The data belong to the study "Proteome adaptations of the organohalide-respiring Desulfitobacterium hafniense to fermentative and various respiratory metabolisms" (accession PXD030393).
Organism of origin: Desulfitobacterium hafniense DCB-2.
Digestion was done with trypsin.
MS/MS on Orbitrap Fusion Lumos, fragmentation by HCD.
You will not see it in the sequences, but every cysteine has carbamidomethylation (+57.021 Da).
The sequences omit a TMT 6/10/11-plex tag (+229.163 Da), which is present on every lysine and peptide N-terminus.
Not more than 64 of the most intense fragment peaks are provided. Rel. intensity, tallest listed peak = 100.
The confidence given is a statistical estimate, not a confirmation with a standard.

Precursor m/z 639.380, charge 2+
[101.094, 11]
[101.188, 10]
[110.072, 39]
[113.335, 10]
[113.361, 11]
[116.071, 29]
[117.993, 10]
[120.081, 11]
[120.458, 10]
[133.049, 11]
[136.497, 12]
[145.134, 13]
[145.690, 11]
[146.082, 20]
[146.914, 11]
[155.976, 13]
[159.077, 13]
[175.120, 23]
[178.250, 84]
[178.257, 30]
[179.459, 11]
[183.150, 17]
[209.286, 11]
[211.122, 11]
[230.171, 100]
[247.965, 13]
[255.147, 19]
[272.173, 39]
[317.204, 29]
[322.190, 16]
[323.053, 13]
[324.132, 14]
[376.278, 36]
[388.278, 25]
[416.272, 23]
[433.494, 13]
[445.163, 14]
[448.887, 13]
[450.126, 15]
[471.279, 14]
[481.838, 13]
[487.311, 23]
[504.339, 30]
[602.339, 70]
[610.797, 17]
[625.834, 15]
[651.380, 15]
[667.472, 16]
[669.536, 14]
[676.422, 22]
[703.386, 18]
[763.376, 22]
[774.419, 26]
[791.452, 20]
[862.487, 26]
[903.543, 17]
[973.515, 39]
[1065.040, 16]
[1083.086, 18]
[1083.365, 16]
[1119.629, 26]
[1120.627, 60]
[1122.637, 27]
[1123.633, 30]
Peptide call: SVADTAQK (secure)
Modifications: only the fixed ones | Elemental formula: C49[13C]8H98N12[15N]2O18 | Bond coverage: 7 of 7 | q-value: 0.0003 | From protein: Metal dependent phosphohydrolase (Dhaf_4392, B8FVJ5) | Location: 251-258 | Stretches of unproven order: none
Peak identities: y1 = 376.28 | y2 = 504.34 | y4 = 676.42 | y5 = 791.45 | y6 = 862.49 | b1 = 317.20 | b2 = 416.27 | b3 = 487.31 | b4 = 602.34 | b5 = 703.39 | b6 = 774.42 | a2 = 388.28 | intact tag = 230.17